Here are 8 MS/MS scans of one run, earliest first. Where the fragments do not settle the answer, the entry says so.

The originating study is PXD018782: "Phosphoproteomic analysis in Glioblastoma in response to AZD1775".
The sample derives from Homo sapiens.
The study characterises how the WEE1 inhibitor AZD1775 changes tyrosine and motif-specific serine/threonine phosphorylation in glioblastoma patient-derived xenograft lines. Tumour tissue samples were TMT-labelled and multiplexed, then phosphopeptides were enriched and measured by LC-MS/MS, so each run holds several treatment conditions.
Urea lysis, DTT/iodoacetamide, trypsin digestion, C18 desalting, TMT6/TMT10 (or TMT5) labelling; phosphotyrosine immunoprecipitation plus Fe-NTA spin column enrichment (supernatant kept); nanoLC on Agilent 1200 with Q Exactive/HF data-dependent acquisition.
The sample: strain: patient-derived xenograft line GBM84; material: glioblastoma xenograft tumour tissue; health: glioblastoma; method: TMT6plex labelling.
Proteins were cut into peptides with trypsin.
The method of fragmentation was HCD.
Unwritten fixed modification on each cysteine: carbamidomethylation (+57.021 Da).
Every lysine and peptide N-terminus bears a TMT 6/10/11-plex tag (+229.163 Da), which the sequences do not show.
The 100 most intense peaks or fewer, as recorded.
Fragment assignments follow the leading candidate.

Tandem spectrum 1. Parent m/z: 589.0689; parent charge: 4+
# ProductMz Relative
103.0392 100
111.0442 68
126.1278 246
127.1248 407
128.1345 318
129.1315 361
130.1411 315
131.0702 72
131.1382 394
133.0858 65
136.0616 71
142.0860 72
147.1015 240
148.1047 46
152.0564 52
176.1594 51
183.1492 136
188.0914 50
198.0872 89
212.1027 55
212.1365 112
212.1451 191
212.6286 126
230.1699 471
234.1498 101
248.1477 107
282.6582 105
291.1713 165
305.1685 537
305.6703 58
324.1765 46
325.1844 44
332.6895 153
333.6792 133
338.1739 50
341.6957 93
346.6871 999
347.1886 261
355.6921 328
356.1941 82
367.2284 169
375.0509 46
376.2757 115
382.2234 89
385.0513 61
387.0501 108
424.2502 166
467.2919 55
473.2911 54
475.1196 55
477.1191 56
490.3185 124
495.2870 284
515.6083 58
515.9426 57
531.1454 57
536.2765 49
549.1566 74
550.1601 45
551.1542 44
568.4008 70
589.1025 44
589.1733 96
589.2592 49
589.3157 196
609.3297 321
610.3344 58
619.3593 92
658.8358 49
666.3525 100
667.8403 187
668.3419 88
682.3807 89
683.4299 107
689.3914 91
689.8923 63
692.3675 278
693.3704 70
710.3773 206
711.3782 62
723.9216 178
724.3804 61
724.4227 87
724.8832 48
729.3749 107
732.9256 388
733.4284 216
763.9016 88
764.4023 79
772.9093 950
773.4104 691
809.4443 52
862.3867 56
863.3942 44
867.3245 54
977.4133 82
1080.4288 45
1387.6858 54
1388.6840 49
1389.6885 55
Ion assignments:
m/z 126.1278: tag reporter
m/z 127.1248: tag reporter
m/z 128.1345: tag reporter
m/z 129.1315: tag reporter
m/z 130.1411: tag reporter
m/z 131.1382: tag reporter
m/z 212.6286: b(2)++
m/z 230.1699: whole tag
m/z 248.1477: b(3)++
m/z 305.1685: b(4)++
m/z 305.6703: b(4)++ M+1
m/z 346.6871: b(5)-H2O++
m/z 347.1886: b(5)-H2O++ M+1
m/z 355.6921: b(5)++
m/z 356.1941: b(5)++ M+1
m/z 367.2284: b(1)
m/z 376.2757: y(1)
m/z 424.2502: b(2)
m/z 467.2919: a(3)
m/z 473.2911: y(2)-NH3
m/z 490.3185: y(2)
m/z 495.2870: b(3)
m/z 515.6083: y(8)+++
m/z 515.9426: y(8)+++ M+1
m/z 568.4008: internal-PIK
m/z 609.3297: b(4)
m/z 610.3344: b(4) M+1
m/z 619.3593: y(3)
m/z 658.8358: y(6)-H2O++
m/z 667.8403: y(6)++
m/z 668.3419: y(6)++ M+1
m/z 682.3807: a(5)
m/z 683.4299: internal-PIKD
m/z 692.3675: b(5)-H2O
m/z 693.3704: b(5)-H2O M+1
m/z 710.3773: b(5)
m/z 711.3782: b(5) M+1
m/z 724.3804: y(7)++
m/z 724.8832: y(7)++ M+1
m/z 763.9016: y(8)-H2O++
m/z 764.4023: y(8)-H2O++ M+1
m/z 772.9093: y(8)++
m/z 773.4104: y(8)++ M+1
m/z 809.4443: b(6)
m/z 862.3867: y(4)
m/z 863.3942: y(4) M+1
m/z 977.4133: y(5)
Leading candidate: HGANTVPIKDY(+79.97)ENK - secure, 99%
PTMs: phosphorylation on Y11
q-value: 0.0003

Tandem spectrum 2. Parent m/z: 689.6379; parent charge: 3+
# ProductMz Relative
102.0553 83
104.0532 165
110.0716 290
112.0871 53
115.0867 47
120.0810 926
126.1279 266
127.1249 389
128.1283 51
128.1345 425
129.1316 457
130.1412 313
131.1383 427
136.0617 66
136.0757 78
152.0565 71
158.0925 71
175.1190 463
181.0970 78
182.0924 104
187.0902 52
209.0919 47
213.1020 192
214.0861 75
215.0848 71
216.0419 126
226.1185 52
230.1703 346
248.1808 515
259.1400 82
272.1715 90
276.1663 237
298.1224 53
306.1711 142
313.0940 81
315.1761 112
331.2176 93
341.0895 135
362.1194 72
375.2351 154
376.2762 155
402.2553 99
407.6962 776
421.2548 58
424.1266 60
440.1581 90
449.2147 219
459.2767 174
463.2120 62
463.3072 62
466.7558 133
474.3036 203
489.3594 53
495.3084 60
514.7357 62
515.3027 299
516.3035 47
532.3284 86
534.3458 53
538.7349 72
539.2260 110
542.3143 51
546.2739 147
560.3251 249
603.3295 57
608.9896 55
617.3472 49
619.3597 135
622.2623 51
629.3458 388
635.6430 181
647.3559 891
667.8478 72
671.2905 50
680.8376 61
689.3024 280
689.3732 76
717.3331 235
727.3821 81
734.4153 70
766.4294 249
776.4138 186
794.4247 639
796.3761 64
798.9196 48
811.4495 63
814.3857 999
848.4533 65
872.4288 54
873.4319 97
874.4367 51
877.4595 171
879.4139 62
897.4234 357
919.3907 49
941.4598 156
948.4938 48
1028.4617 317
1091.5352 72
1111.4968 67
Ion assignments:
m/z 104.0532: imm(M)
m/z 112.0871: imm(R-NH3)
m/z 120.0810: imm(F)
m/z 126.1279: tag reporter
m/z 127.1249: tag reporter
m/z 128.1283: tag reporter
m/z 128.1345: tag reporter
m/z 129.1316: tag reporter
m/z 130.1412: tag reporter
m/z 131.1383: tag reporter
m/z 136.0757: imm(Y)
m/z 158.0925: y(1)-NH3
m/z 175.1190: y(1)
m/z 216.0419: imm(Y(ph))
m/z 230.1703: whole tag
m/z 259.1400: y(2)-NH3
m/z 276.1663: y(2)
m/z 313.0940: internal-PY(+79.97)-CO
m/z 331.2176: b(1)
m/z 341.0895: internal-PY(+79.97)
m/z 375.2351: y(3)
m/z 402.2553: b(2)
m/z 407.6962: y(6)++
m/z 440.1581: internal-PY(+79.97)V
m/z 449.2147: y(7)-H3PO4++
m/z 459.2767: b(3)
m/z 474.3036: y(4)
m/z 514.7357: y(8)-H3PO4++
m/z 532.3284: a(4)
m/z 539.2260: internal-PY(+79.97)VV
m/z 542.3143: b(4)-H2O
m/z 560.3251: b(4)
m/z 619.3597: a(5)
m/z 629.3458: b(5)-H2O
m/z 647.3559: b(5)
m/z 717.3331: y(5)
m/z 766.4294: a(6)
m/z 776.4138: b(6)-H2O
m/z 794.4247: b(6)
m/z 796.3761: y(6)-H2O
m/z 814.3857: y(6)
m/z 877.4595: b(7)-CH4SO
m/z 897.4234: y(7)-H3PO4
m/z 941.4598: b(7)
m/z 1028.4617: y(8)-H3PO4
Leading candidate: TAGTSFM(+15.99)MT(+79.97)PY(+79.97)VVTR - secure, 99%
PTMs: oxidation on M7, phosphorylation on T9 and phosphorylation on Y11
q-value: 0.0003

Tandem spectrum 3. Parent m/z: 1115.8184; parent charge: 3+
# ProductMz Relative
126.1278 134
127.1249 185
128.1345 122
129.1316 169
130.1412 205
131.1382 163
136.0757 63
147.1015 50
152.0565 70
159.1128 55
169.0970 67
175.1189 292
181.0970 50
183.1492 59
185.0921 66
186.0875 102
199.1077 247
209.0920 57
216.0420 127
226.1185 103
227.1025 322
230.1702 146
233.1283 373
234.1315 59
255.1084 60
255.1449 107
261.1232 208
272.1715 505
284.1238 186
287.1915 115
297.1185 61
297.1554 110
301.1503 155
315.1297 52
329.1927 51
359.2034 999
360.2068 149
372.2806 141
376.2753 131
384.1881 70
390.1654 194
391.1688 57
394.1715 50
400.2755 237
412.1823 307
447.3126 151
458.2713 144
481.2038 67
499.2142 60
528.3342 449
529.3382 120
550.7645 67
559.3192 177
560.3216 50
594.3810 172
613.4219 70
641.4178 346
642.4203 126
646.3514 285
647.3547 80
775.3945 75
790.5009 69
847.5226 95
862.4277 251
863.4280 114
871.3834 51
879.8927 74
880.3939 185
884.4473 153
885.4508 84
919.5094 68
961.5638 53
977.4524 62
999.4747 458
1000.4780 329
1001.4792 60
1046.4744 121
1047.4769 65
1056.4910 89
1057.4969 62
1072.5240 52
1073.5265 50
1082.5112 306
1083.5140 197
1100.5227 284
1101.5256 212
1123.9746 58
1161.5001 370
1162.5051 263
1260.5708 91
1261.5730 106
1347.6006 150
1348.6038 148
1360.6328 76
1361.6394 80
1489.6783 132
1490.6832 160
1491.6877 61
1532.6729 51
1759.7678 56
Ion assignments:
m/z 126.1278: tag reporter
m/z 127.1249: tag reporter
m/z 128.1345: tag reporter
m/z 129.1316: tag reporter
m/z 130.1412: tag reporter
m/z 131.1382: tag reporter
m/z 136.0757: imm(Y)
m/z 175.1189: y(1)
m/z 181.0970: internal-TP-H2O
m/z 185.0921: internal-SP
m/z 186.0875: internal-GQ
m/z 199.1077: internal-TP
m/z 209.0920: internal-EP-H2O
m/z 216.0420: imm(Y(ph))
m/z 227.1025: internal-EP
m/z 230.1702: whole tag
m/z 233.1283: internal-PY-CO
m/z 234.1315: internal-PY-CO M+1
m/z 255.1449: y(2)-NH3
m/z 261.1232: internal-PY
m/z 272.1715: y(2)
m/z 284.1238: internal-PEG
m/z 287.1915: b(1)
m/z 297.1185: internal-EGQ-H2O
m/z 315.1297: internal-EGQ
m/z 359.2034: y(3)
m/z 360.2068: y(3) M+1
m/z 372.2806: a(2)
m/z 390.1654: internal-PYE
m/z 391.1688: internal-PYE M+1
m/z 400.2755: b(2)
m/z 412.1823: internal-PEGQ
m/z 458.2713: y(4)
m/z 499.2142: internal-PEGQS
m/z 528.3342: b(3)
m/z 529.3382: b(3) M+1
m/z 559.3192: y(5)
m/z 560.3216: y(5) M+1
m/z 613.4219: a(4)
m/z 641.4178: b(4)
m/z 642.4203: b(4) M+1
m/z 646.3514: y(6)
m/z 647.3547: y(6) M+1
m/z 775.3945: y(7)
m/z 862.4277: y(8)
m/z 863.4280: y(8) M+1
m/z 879.8927: y(17)-H3PO4++
m/z 884.4473: b(5)
m/z 885.4508: b(5) M+1
m/z 977.4524: y(9)
m/z 999.4747: b(6)
m/z 1000.4780: b(6) M+1
m/z 1001.4792: b(6) M+2
m/z 1046.4744: y(10)-H3PO4
m/z 1047.4769: y(10)-H3PO4 M+1
m/z 1072.5240: a(7)
m/z 1073.5265: a(7) M+1
m/z 1082.5112: b(7)-H2O
m/z 1083.5140: b(7)-H2O M+1
m/z 1100.5227: b(7)
m/z 1101.5256: b(7) M+1
m/z 1161.5001: y(11)-H3PO4
m/z 1162.5051: y(11)-H3PO4 M+1
m/z 1260.5708: y(12)-H3PO4
m/z 1261.5730: y(12)-H3PO4 M+1
m/z 1347.6006: y(13)-H3PO4
m/z 1348.6038: y(13)-H3PO4 M+1
m/z 1360.6328: b(9)
m/z 1361.6394: b(9) M+1
m/z 1489.6783: b(10)
m/z 1490.6832: b(10) M+1
m/z 1491.6877: b(10) M+2
m/z 1532.6729: y(15)-H3PO4
Leading candidate: GIQLY(+79.97)DTPYEPEGQSVDS(+79.97)DSESTVSPR - secure, 99%
PTMs: phosphorylation on Y5 and phosphorylation on S18
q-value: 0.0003

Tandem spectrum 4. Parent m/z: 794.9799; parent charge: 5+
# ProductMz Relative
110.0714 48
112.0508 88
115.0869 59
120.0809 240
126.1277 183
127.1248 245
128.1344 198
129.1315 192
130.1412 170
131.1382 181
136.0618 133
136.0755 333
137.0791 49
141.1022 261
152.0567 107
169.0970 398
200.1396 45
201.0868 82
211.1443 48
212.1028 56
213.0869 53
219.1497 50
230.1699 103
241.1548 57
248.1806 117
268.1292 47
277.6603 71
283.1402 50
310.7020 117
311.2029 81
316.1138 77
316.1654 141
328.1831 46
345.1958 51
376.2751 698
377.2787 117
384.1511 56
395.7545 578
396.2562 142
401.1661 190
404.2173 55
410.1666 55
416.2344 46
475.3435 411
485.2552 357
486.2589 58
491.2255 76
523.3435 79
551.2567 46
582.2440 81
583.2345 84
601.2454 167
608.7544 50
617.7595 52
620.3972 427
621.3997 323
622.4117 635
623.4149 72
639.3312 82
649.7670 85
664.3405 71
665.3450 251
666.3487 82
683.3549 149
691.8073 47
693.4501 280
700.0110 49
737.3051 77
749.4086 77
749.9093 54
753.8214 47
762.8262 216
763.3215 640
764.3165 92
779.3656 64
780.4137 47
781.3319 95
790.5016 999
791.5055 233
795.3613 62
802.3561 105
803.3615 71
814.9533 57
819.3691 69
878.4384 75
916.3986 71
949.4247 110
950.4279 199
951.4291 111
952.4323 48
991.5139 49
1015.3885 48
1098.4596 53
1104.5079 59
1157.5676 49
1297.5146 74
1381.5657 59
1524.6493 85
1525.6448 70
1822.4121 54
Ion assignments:
m/z 120.0809: imm(F)
m/z 126.1277: tag reporter
m/z 127.1248: tag reporter
m/z 128.1344: tag reporter
m/z 129.1315: tag reporter
m/z 130.1412: tag reporter
m/z 131.1382: tag reporter
m/z 136.0755: imm(Y)
m/z 137.0791: imm(Y) M+1
m/z 141.1022: internal-PA-CO
m/z 169.0970: internal-PA
m/z 201.0868: internal-AE
m/z 211.1443: internal-IP
m/z 230.1699: whole tag
m/z 283.1402: internal-PAN
m/z 316.1138: internal-DAE
m/z 316.1654: internal-PAF
m/z 345.1958: b(1)
m/z 376.2751: y(1)
m/z 377.2787: y(1) M+1
m/z 395.7545: y(5)++
m/z 396.2562: y(5)++ M+1
m/z 401.1661: internal-PSTD
m/z 416.2344: b(2)
m/z 475.3435: y(2)
m/z 485.2552: b(3)-H3PO4
m/z 486.2589: b(3)-H3PO4 M+1
m/z 583.2345: b(3)
m/z 601.2454: internal-PSTDAE
m/z 622.4117: y(3)
m/z 623.4149: y(3) M+1
m/z 683.3549: b(5)-H3PO4
m/z 693.4501: y(4)
m/z 763.3215: b(5)-H2O
m/z 780.4137: b(6)-H3PO4
m/z 781.3319: b(5)
m/z 790.5016: y(5)
m/z 791.5055: y(5) M+1
m/z 1381.5657: b(11)
Leading candidate: DAS(+79.97)PTPSTDAEYPANGSGADRIY(+79.97)DLNIPAFVK - uncertain, 40%; or DAS(+79.97)PTPSTDAEY(+79.97)PANGSGADRIYDLNIPAFVK - outside chance, 30%; or DAS(+79.97)PTPSTDAEYPANGS(+79.97)GADRIYDLNIPAFVK - outside chance, 10%

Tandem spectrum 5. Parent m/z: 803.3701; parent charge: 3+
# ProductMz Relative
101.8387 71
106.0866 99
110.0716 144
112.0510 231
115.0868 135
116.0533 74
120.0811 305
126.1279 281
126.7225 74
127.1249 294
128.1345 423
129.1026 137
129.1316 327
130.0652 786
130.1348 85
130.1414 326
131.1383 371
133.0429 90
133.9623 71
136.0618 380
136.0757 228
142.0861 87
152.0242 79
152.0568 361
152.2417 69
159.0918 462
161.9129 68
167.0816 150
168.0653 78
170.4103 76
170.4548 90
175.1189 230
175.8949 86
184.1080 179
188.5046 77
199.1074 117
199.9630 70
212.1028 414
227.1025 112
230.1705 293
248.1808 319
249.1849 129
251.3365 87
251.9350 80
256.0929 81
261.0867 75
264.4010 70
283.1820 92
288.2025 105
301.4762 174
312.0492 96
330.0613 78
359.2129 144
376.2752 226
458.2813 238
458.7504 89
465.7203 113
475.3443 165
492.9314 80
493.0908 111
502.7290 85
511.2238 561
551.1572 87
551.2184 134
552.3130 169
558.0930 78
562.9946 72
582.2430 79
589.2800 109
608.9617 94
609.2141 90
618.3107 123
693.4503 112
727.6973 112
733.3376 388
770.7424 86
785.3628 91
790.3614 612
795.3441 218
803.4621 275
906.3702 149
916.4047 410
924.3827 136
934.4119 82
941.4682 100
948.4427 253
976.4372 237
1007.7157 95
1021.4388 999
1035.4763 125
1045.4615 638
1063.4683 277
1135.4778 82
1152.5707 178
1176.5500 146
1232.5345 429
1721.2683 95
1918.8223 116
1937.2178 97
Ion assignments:
m/z 126.1279: tag reporter
m/z 127.1249: tag reporter
m/z 128.1345: tag reporter
m/z 129.1316: tag reporter
m/z 130.1348: tag reporter
m/z 130.1414: tag reporter
m/z 131.1383: tag reporter
m/z 133.0429: imm(C(cam))
m/z 136.0757: imm(Y)
m/z 159.0918: imm(W)
m/z 175.1189: y(1)
m/z 184.1080: internal-PN-CO
m/z 199.1074: internal-PE-CO
m/z 212.1028: internal-PN
m/z 227.1025: internal-PE
m/z 230.1705: whole tag
m/z 288.2025: y(2)
m/z 359.2129: b(1)
m/z 458.2813: b(2)
m/z 511.2238: y(7)++
m/z 552.3130: y(4)
m/z 618.3107: b(3)
m/z 733.3376: b(4)
m/z 790.3614: b(5)
m/z 795.3441: y(5)
m/z 906.3702: y(6)-H2O
m/z 924.3827: y(6)
m/z 948.4427: a(6)
m/z 976.4372: b(6)
m/z 1021.4388: y(7)
m/z 1035.4763: a(7)
m/z 1045.4615: b(7)-H2O
m/z 1063.4683: b(7)
m/z 1135.4778: y(8)
m/z 1176.5500: b(8)
m/z 1232.5345: y(9)
Leading candidate: EVCDGWSLPNPEY(+79.97)YTLR - probable, 95%
PTMs: phosphorylation on Y13
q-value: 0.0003

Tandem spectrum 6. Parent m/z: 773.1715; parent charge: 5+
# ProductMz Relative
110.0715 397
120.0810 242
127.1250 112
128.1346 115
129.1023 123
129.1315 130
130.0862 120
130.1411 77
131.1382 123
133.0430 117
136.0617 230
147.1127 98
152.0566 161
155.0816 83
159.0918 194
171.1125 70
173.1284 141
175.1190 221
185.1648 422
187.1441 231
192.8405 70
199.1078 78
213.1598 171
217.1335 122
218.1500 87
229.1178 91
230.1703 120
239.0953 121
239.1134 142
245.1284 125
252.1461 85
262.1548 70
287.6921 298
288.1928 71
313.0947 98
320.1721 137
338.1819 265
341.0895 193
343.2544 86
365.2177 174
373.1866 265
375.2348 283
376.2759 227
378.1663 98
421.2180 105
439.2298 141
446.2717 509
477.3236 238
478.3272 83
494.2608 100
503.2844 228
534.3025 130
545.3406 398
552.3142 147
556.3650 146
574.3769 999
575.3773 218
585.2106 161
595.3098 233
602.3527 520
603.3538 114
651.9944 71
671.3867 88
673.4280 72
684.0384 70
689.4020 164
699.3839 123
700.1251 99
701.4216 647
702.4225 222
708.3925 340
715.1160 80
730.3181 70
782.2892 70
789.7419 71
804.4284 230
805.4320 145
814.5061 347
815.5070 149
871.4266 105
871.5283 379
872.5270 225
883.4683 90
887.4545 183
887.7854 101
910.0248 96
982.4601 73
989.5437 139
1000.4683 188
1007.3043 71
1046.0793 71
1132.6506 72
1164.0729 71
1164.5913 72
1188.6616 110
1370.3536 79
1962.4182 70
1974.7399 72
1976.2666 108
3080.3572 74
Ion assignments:
m/z 120.0810: imm(F)
m/z 127.1250: tag reporter
m/z 128.1346: tag reporter
m/z 129.1315: tag reporter
m/z 130.1411: tag reporter
m/z 131.1382: tag reporter
m/z 133.0430: imm(C(cam))
m/z 159.0918: imm(W)
m/z 230.1703: whole tag
m/z 287.6921: y(3)++
m/z 288.1928: y(3)++ M+1
m/z 343.2544: b(1)
m/z 373.1866: internal-PFQ
m/z 376.2759: y(1)
m/z 477.3236: y(2)
m/z 478.3272: y(2) M+1
m/z 503.2844: b(2)
m/z 556.3650: y(3)-H2O
m/z 574.3769: y(3)
m/z 575.3773: y(3) M+1
m/z 585.2106: internal-PY(+79.97)PF
m/z 602.3527: b(3)
m/z 603.3538: b(3) M+1
m/z 671.3867: y(4)-H2O
m/z 673.4280: a(4)
m/z 689.4020: y(4)
m/z 701.4216: b(4)
m/z 702.4225: b(4) M+1
m/z 730.3181: internal-PYGPEW
m/z 804.4284: y(5)
m/z 805.4320: y(5) M+1
m/z 814.5061: b(5)
m/z 815.5070: b(5) M+1
m/z 871.5283: b(6)
m/z 872.5270: b(6) M+1
m/z 1188.6616: b(9)
Leading candidate: LCVVLGPYGPEWQENPY(+79.97)PFQCTIDDPTK - favoured, 75%; or LCVVLGPYGPEWQENPYPFQCT(+79.97)IDDPTK - outside chance, 10%; or LCVVLGPY(+79.97)GPEWQENPYPFQCTIDDPTK - outside chance, 5%

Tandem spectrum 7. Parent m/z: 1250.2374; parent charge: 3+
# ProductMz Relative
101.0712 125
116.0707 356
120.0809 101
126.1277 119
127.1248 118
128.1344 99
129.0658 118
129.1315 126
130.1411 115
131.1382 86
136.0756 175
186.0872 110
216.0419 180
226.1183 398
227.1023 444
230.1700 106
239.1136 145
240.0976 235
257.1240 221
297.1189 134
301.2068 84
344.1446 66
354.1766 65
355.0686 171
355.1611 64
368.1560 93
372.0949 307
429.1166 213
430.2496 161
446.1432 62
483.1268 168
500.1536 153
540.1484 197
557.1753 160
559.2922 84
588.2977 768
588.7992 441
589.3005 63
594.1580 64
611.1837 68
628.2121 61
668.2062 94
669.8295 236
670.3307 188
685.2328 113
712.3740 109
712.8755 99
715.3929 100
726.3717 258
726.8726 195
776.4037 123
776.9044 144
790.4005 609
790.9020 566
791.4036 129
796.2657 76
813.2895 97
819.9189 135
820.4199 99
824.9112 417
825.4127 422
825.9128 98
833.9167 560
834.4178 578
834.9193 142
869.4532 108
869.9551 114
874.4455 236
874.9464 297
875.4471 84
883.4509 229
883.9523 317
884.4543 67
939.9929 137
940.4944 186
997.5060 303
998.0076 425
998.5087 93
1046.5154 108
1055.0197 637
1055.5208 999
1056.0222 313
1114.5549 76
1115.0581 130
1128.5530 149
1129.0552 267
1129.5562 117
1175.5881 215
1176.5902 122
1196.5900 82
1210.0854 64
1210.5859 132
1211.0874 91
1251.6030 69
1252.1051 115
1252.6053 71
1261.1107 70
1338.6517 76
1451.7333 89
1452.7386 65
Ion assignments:
m/z 101.0712: imm(Q)
m/z 116.0707: y(1)
m/z 120.0809: imm(F)
m/z 126.1277: tag reporter
m/z 127.1248: tag reporter
m/z 128.1344: tag reporter
m/z 129.1315: tag reporter
m/z 130.1411: tag reporter
m/z 131.1382: tag reporter
m/z 136.0756: imm(Y)
m/z 186.0872: internal-GQ
m/z 216.0419: imm(Y(ph))
m/z 226.1183: y(2)-H2O
m/z 227.1023: y(2)-NH3
m/z 230.1700: whole tag
m/z 257.1240: internal-QQ
m/z 301.2068: b(1)
m/z 344.1446: internal-LDD
m/z 354.1766: y(3)-H2O
m/z 355.1611: y(3)-NH3
m/z 372.0949: internal-QY(+79.97)
m/z 429.1166: internal-GQY(+79.97)
m/z 430.2496: b(2)
m/z 500.1536: internal-QY(+79.97)Q
m/z 557.1753: internal-GQY(+79.97)Q
m/z 559.2922: b(3)
m/z 588.2977: b(8)++
m/z 588.7992: b(8)++ M+1
m/z 589.3005: b(8)++ M+2
m/z 628.2121: internal-QY(+79.97)QQ
m/z 669.8295: b(9)++
m/z 670.3307: b(9)++ M+1
m/z 715.3929: b(4)
m/z 726.3717: b(10)++
m/z 726.8726: b(10)++ M+1
m/z 790.4005: b(11)++
m/z 790.9020: b(11)++ M+1
m/z 791.4036: b(11)++ M+2
m/z 824.9112: b(12)-H2O++
m/z 825.4127: b(12)-H2O++ M+1
m/z 825.9128: b(12)-H2O++ M+2
m/z 833.9167: b(12)++
m/z 834.4178: b(12)++ M+1
m/z 834.9193: b(12)++ M+2
m/z 874.4455: b(13)-H2O++
m/z 874.9464: b(13)-H2O++ M+1
m/z 875.4471: b(13)-H2O++ M+2
m/z 883.4509: b(13)++
m/z 883.9523: b(13)++ M+1
m/z 884.4543: b(13)++ M+2
m/z 939.9929: b(14)++
m/z 940.4944: b(14)++ M+1
m/z 997.5060: b(15)++
m/z 998.0076: b(15)++ M+1
m/z 998.5087: b(15)++ M+2
m/z 1046.5154: b(16)-NH3++
m/z 1055.0197: b(16)++
m/z 1055.5208: b(16)++ M+1
m/z 1056.0222: b(16)++ M+2
m/z 1128.5530: b(17)++
m/z 1129.0552: b(17)++ M+1
m/z 1129.5562: b(17)++ M+2
m/z 1175.5881: b(8)
m/z 1176.5902: b(8) M+1
m/z 1210.0854: b(18)++
m/z 1210.5859: b(18)++ M+1
m/z 1211.0874: b(18)++ M+2
m/z 1338.6517: b(9)
m/z 1451.7333: b(10)
m/z 1452.7386: b(10) M+1
Leading candidate: AEERPTFDYLQSVLDDFYTATEGQY(+79.97)QQQP - probable, 85%; or AEERPTFDYLQSVLDDFY(+79.97)TATEGQYQQQP - outside chance, 10%
PTMs: phosphorylation on Y25

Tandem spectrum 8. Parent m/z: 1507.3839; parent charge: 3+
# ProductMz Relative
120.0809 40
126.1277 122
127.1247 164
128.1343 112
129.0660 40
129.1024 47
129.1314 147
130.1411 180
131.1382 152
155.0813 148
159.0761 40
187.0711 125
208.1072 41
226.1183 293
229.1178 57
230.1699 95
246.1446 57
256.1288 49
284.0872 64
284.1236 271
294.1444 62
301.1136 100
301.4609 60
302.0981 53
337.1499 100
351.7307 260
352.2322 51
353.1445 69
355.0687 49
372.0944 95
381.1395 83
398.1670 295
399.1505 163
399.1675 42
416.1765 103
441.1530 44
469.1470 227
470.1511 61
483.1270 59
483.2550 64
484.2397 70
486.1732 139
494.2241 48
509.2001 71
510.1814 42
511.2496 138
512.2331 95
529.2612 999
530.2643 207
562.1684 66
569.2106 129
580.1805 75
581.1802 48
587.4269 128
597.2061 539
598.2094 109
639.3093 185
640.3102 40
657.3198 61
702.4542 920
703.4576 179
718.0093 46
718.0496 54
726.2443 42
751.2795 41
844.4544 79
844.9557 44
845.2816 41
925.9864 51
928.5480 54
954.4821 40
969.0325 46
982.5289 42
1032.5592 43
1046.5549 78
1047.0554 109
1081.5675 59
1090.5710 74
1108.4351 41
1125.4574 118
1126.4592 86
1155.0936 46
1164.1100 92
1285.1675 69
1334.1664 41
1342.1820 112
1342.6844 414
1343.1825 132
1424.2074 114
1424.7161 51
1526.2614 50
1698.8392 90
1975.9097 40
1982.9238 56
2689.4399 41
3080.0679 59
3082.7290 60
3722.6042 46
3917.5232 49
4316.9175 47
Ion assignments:
m/z 120.0809: imm(F)
m/z 126.1277: tag reporter
m/z 127.1247: tag reporter
m/z 128.1343: tag reporter
m/z 129.1314: tag reporter
m/z 130.1411: tag reporter
m/z 131.1382: tag reporter
m/z 229.1178: y(2)-NH3
m/z 230.1699: whole tag
m/z 246.1446: y(2)
m/z 284.1236: internal-PGE
m/z 301.1136: internal-GEN
m/z 351.7307: b(2)++
m/z 352.2322: b(2)++ M+1
m/z 398.1670: internal-PGEN
m/z 399.1675: internal-PGEN M+1
m/z 469.1470: internal-PQY(+79.97)
m/z 470.1511: internal-PQY(+79.97) M+1
m/z 511.2496: y(5)-H2O
m/z 512.2331: y(5)-NH3
m/z 529.2612: y(5)
m/z 530.2643: y(5) M+1
m/z 587.4269: b(1)
m/z 597.2061: internal-PQY(+79.97)Q
m/z 598.2094: internal-PQY(+79.97)Q M+1
m/z 639.3093: y(6)-H2O
m/z 640.3102: y(6)-H2O M+1
m/z 657.3198: y(6)
m/z 702.4542: b(2)
m/z 703.4576: b(2) M+1
m/z 751.2795: internal-PQY(+79.97)QPG
m/z 844.4544: b(10)++
m/z 844.9557: b(10)++ M+1
m/z 925.9864: b(11)++
m/z 928.5480: b(4)
m/z 982.5289: b(12)++
m/z 1046.5549: b(13)++
m/z 1047.0554: b(13)++ M+1
m/z 1081.5675: b(14)-NH3++
m/z 1108.4351: y(9)-NH3
m/z 1125.4574: y(9)
m/z 1126.4592: y(9) M+1
m/z 1155.0936: b(15)-NH3++
m/z 1342.1820: b(18)++
Leading candidate: KDPEERPTFEYLQSFLEDYFTATEPQY(+79.97)QPGENL - probable, 90%
PTMs: phosphorylation on Y27
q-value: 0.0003